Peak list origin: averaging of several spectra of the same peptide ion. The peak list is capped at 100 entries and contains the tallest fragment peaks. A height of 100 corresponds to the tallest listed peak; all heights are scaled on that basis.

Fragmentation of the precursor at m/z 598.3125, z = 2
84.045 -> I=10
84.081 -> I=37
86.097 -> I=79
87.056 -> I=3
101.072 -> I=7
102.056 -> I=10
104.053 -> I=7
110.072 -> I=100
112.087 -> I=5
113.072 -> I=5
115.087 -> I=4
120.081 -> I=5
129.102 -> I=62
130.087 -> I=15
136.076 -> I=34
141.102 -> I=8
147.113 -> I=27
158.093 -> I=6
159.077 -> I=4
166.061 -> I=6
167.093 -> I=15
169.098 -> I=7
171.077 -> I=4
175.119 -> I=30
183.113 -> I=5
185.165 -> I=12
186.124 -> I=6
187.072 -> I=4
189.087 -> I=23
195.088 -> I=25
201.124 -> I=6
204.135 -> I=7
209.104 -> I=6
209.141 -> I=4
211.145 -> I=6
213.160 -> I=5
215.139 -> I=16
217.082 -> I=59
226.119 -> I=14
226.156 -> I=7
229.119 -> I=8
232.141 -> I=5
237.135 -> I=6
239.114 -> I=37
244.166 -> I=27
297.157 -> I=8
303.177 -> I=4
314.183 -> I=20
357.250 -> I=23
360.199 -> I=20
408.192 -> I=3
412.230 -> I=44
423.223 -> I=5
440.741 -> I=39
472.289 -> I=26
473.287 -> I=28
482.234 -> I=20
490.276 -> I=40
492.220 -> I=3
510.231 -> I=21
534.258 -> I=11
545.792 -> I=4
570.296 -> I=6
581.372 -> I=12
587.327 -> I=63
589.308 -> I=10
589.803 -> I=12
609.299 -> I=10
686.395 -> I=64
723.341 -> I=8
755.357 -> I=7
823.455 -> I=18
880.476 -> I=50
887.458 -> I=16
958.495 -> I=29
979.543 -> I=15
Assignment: SEVGHVNLGAGR (99%)
Chemical formula: C49H82N18O17
Explained intensity: 62%
Taxon: Escherichia coli
Order taken from the database: S1-E2
Peaks accounted for: E-H2O immonium (84.045); L/I immonium (86.097); N immonium (87.056); E immonium (102.056); H immonium (110.072); R-NH3 immonium (112.087); y1-NH3 (158.093); internal GH-CO (167.093); y1 (175.119); a2 (189.087); internal GH (195.088); internal EV-CO (201.124); internal HV-CO (209.141); b2 (217.082); internal EV (229.119); y2 (232.141); internal HV (237.135); y3 (303.177); y4 (360.199); y8++ (412.230); y9++ (440.741); y5 (473.287); a5 (482.234); y10++ (490.276); b5-H2O (492.220); b5 (510.231); y11-H2O++ (545.792); y6-NH3 (570.296); y6 (587.327); parent-H2O++ (589.308); parent-NH3++ (589.803); b6 (609.299); y7 (686.395); b7 (723.341); y8 (823.455); y9 (880.476); y10 (979.543)

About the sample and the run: Sample species: Escherichia coli. The fragments were produced by HCD.